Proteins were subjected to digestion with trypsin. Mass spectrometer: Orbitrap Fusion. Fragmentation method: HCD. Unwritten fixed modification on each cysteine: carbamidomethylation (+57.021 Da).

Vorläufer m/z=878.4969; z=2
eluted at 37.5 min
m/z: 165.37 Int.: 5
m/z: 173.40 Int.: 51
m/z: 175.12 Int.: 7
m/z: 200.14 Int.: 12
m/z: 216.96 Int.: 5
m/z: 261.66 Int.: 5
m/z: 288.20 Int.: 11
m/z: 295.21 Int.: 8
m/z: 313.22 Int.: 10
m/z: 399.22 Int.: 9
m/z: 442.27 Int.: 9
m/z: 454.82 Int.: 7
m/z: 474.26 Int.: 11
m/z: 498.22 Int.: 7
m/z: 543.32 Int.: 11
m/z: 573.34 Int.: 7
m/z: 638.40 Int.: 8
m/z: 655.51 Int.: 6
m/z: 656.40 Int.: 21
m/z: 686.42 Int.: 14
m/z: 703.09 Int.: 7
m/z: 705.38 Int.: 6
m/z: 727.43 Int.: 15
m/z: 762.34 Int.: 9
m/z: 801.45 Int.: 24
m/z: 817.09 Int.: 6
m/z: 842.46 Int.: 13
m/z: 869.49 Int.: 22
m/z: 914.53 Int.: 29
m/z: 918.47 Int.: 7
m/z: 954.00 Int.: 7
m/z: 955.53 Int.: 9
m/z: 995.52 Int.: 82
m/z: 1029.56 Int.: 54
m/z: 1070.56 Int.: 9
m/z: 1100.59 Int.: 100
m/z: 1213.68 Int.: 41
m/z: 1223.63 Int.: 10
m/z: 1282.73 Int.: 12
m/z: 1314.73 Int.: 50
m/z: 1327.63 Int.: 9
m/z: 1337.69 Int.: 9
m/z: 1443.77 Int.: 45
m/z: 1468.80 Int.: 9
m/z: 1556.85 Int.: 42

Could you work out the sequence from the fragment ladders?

The precursor's neutral mass is 1754.979 Da, given m/z 878.4969 and charge 2+.

y ladder, read from the C-terminal end, beginning with water plus a proton (19.018):
y1 175.12: +156.10 = R
y2 288.20: +113.08 = L/I
y? 474.26: +186.06 = a gap consistent with W, or A + D, or E + G
y? 573.34: +99.08 = V
y? 686.42: +113.08 = L/I
y? 801.45: +115.03 = D
y? 914.53: +113.08 = L/I
y? 1029.56: +115.03 = D
y? 1100.59: +71.03 = A
y? 1213.68: +113.09 = L/I
y? 1314.73: +101.05 = T
y? 1443.77: +129.04 = E
y? 1556.85: +113.08 = L/I
MH+ minus the last y ion: 199.14 = a gap consistent with A + K

We read the b series from the N-terminus, starting from a proton (1.007):
b2 200.14: +199.13 = a gap consistent with A + K
b3 313.22: +113.08 = L/I
b4 442.27: +129.05 = E
b5 543.32: +101.05 = T
b6 656.40: +113.08 = L/I
b7 727.43: +71.03 = A
b8 842.46: +115.03 = D
b9 955.53: +113.07 = L/I
b10 1070.56: +115.03 = D
b12 1282.73: +212.17 = a gap consistent with L/I + V
b? 1468.80: +186.07 = a gap consistent with W, or A + D, or E + G
How far from the last b ion to MH+ minus water? 269.18 = a gap consistent with L/I + R

Reading, N- to C-terminus: <199.13>LETLADLDLV<186.07>LR (unresolved stretches are given as masses). L stands for leucine or isoleucine, which have the same mass.

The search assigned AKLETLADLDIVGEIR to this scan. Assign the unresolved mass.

AK accounts for the 199.13 gap (calc. 199.132).
GE accounts for the 186.07 gap (calc. 186.064).
Calculated mass 1754.978 Da; observed 1754.979 Da.

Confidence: confident
Annotation:
* 175.12 = y1+
* 200.14 = b2+
* 288.20 = y2+
* 295.21 = b3-H2O+
* 313.22 = b3+
* 399.22 = internal IVGE
* 442.27 = b4+
* 474.26 = y4+
* 543.32 = b5+
* 573.34 = y5+
* 638.40 = b6-H2O+
* 656.40 = b6+
* 686.42 = y6+
* 727.43 = b7+
* 801.45 = y7+
* 842.46 = b8+
* 869.49 = precursor-H2O++
* 914.53 = y8+
* 955.53 = b9+
* 1029.56 = y9+
* 1070.56 = b10+
* 1100.59 = y10+
* 1213.68 = y11+
* 1282.73 = b12+
* 1314.73 = y12+
* 1443.77 = y13+
* 1468.80 = b14+
* 1556.85 = y14+